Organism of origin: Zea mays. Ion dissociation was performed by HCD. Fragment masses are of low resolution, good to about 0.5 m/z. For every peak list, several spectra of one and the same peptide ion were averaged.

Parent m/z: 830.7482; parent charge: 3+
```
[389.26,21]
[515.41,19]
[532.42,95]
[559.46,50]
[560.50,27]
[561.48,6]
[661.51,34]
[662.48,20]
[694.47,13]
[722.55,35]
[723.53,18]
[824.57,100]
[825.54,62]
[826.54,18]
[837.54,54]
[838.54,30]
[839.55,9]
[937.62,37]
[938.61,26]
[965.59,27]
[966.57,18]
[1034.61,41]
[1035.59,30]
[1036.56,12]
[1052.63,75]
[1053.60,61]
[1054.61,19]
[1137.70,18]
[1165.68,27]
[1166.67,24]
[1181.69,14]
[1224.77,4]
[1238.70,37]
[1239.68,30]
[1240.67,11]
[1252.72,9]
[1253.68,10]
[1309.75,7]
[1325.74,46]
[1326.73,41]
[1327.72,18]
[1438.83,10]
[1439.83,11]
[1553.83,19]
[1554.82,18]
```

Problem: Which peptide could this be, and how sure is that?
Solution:
#1 RAALFYDQSLSGEDIYEPFLR (firm, 99%)

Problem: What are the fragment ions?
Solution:
- y4-17, 515.41
- y4, 532.42
- b5, 559.46
- y5, 661.51
- a6, 694.47
- b6, 722.55
- b6 isotope, 723.53
- y6, 824.57
- y6 isotope, 825.54
- b7, 837.54
- b7 isotope, 838.54
- y7, 937.62
- y7 isotope, 938.61
- b8, 965.59
- b9-18 or y8-18, 1034.61
- y8 or b9, 1052.63
- b10, 1165.68
- b10 isotope, 1166.67
- y9, 1181.69
- a11, 1224.77
- y10, 1238.70
- y10 isotope, 1239.68
- b11, 1252.72
- b12, 1309.75
- y11, 1325.74
- y11 isotope, 1326.73
- y12 or b13, 1438.83
- b14, 1553.83
- b14 isotope, 1554.82

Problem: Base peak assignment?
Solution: The peak at m/z 824.57 comes from y6, that is, the last 6 residues (YEPFLR), charge 1+.